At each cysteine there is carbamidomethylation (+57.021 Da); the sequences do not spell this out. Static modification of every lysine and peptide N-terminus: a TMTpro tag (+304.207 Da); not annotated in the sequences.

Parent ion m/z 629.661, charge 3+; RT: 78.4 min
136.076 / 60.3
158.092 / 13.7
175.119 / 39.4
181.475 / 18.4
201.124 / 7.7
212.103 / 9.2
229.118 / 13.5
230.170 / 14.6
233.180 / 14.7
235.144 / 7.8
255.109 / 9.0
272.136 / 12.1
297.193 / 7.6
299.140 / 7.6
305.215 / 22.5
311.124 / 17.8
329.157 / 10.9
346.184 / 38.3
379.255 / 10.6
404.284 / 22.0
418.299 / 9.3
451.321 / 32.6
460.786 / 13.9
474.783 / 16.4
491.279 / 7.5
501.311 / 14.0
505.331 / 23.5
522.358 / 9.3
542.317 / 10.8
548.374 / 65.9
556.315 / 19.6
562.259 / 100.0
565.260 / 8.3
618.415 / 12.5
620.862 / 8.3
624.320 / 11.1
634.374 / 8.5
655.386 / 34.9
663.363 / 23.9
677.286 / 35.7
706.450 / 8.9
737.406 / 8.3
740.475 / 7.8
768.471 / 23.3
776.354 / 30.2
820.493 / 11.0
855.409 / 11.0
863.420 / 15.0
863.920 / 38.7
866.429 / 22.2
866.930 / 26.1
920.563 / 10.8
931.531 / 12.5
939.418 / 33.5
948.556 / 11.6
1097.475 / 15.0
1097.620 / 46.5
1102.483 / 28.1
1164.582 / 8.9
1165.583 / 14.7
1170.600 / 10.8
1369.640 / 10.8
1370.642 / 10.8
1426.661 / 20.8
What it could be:
1. RGPGLYYVDSEGNR, probability 0.99
Modifications: only the fixed ones; Molecular formula: C76[13C]7H128N22[15N]2O26; Calculated monoisotopic mass: 1885.9607 Da; Share of listed intensity explained: 51%; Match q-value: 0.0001; Neutral mass: 1885.961 Da; Order not shown by the fragments: P3-L5, S10-E11, G12-N13
Assigned peaks:
| m/z | ion |
|---|---|
| 175.12 | y_1 |
| 346.18 | y_3 |
| 562.26 | y_5 |
| 677.29 | y_6 |
| 776.35 | y_7 |
| 939.42 | y_8 |
| 1102.48 | y_9 |
| 1369.64 | y_12 |
| 1426.66 | y_13 |
| 948.56 | b_6 |
| 474.78 | b_6(2+) |
| 556.32 | b_7(2+) |
| 663.36 | b_9(2+) |
| 158.09 | y_1-NH3 |
| 272.14 | y_2-NH3 |
| 329.16 | y_3-NH3 |
| 501.31 | b_2-NH3 |
| 655.39 | b_4-NH3 |
| 768.47 | b_5-NH3 |
| 931.53 | b_6-NH3 |
| 920.56 | a_6 |
| 212.10 | internal GPG |
| 136.08 | immonium Y |
| 305.22 | intact tag |
| 1370.64 | y_12+i |

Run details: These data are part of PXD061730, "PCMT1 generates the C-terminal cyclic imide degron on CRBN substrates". Species listed for the study: Homo sapiens and Mus musculus. Recorded for this sample: run type: fraction series; material: hippocampus; tmt channels: wild type and Crbn knockout mice (4 each); fraction: 7. The proteins were cleaved with trypsin. Instrument and fragmentation method: Orbitrap Eclipse, HCD.